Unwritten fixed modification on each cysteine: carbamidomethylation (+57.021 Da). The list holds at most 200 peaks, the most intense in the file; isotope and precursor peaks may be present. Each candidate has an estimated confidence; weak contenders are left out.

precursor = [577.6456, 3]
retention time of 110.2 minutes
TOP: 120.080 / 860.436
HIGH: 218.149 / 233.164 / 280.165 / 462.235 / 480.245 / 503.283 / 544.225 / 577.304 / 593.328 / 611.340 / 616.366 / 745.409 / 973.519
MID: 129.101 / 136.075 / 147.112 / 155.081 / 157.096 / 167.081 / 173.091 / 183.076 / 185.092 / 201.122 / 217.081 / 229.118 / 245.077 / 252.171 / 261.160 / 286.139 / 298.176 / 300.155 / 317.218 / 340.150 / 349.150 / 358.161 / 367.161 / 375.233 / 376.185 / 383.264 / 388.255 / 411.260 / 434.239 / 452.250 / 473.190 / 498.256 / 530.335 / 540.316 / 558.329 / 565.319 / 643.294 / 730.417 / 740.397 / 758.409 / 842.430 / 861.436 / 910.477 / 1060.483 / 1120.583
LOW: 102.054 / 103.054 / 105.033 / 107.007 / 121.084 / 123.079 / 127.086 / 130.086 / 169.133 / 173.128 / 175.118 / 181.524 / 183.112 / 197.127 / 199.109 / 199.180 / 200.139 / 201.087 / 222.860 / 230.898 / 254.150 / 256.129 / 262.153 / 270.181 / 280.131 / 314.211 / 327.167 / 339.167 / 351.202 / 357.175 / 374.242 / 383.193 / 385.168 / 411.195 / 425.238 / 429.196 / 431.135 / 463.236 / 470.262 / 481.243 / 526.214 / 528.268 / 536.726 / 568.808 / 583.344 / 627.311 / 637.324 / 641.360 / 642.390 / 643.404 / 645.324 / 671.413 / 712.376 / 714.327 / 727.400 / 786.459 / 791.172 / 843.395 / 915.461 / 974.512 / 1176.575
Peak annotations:
147.11 → y1+ +K
218.15 → y2+ +A
317.22 → y3+ +V
388.26 → y4+ +A
503.28 → y5+ +D
616.37 → y6+ +I
745.41 → y7+ +E
860.44 → y8+ +D
973.52 → y9+ +I
1120.58 → y10+ +F
201.09 → b2+ +EA
385.17 → b4+ +PS
498.26 → b5+ +I
611.34 → b6+ +I
758.41 → b7+ +F
129.10 → y1-H2O+
130.09 → y1-NH3+
200.14 → y2-H2O+
201.12 → y2-NH3+
727.40 → y7-H2O+
842.43 → y8-H2O+
183.08 → b2-H2O+
280.13 → b3-H2O+
367.16 → b4-H2O+
480.25 → b5-H2O+
593.33 → b6-H2O+
740.40 → b7-H2O+
102.05 → a1+
173.09 → a2+
357.18 → a4+
470.26 → a5+
583.34 → a6+
730.42 → a7+
157.10 → internal-PS-CO
167.08 → internal-PS-H2O
185.09 → internal-PS
217.08 → internal-DE-CO
229.12 → internal-ID
233.16 → internal-IF-CO
245.08 → internal-DE
256.13 → internal-APS
261.16 → internal-IF
280.17 → internal-PSI-H2O
286.14 → internal-DAV
298.18 → internal-PSI
300.16 → internal-IDA
340.15 → internal-IDE-H2O
358.16 → internal-IDE
374.24 → internal-IIF
376.19 → internal-FID
411.26 → internal-PSII
429.20 → internal-EIDA
473.19 → internal-DEID
558.33 → internal-PSIIF
671.41 → internal-PSIIFI
120.08 → F immonium
121.08 → F immonium 13C
861.44 → y8+ 13C
Proposed peptides:
#1 EAPSIIFIDEIDAVAK (0.99)
PTMs: none; Monoisotopic mass: 1729.9138 Da; Cleavages seen: 13 of 15; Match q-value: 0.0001; Precursor neutral mass: 1729.915 Da; Residues whose order the peaks leave open: E1-A2, P3-S4

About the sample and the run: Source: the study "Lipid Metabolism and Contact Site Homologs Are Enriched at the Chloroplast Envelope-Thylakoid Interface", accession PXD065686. Organism of origin: Lathyrus oleraceus. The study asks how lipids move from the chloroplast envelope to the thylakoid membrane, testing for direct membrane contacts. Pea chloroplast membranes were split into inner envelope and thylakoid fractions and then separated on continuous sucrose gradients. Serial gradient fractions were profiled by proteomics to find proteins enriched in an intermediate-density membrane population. Conditions of this sample: material: chloroplast membrane fraction; extract: sucrose gradient membrane fraction, in-gel tryptic digest. Protease for the digest: trypsin. The measurements were made on Orbitrap Eclipse.